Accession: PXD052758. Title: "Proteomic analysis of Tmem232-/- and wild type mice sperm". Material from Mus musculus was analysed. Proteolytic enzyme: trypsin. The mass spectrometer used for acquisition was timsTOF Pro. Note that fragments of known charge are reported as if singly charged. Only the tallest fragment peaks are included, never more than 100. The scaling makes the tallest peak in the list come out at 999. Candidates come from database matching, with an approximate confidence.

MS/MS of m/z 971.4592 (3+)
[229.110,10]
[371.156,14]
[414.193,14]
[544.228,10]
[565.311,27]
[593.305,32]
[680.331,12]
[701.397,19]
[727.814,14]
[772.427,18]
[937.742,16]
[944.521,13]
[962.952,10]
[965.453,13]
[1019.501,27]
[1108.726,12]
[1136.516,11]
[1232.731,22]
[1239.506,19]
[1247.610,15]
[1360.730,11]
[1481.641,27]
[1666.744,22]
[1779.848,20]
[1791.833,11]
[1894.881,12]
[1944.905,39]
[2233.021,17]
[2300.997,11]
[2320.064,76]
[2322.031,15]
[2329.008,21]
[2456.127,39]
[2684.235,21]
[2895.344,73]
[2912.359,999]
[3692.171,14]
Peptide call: no confident match
Observed mass: 2911.356 Da